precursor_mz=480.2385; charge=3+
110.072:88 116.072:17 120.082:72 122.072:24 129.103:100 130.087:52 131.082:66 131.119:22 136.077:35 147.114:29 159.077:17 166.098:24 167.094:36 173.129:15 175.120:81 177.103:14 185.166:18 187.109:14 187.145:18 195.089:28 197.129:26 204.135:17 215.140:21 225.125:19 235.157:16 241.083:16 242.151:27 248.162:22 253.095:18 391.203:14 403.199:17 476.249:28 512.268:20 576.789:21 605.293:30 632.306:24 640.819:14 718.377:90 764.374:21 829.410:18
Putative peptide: SAQEEITE(+57.02)YRR [likely]
Precursor neutral mass: 1437.694 Da
Peaks accounted for:
* 131.08 = a2
* 136.08 = immonium Y
* 159.08 = b2
* 175.12 = y1
* 391.20 = y5^2
* 512.27 = y7^2
* 576.79 = y8^2
* 632.31 = y9-17^2
* 640.82 = y9^2
* 764.37 = y5-17

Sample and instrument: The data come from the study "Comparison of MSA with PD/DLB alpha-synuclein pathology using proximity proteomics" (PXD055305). The specimen is from Homo sapiens. The sample: material: post-mortem brain sections (striatum and midbrain, pooled); extract: streptavidin bead capture of BAR-biotinylated proteins. Enzyme used for proteolysis: trypsin. The instrument was Orbitrap Fusion, and the fragmentation method was HCD.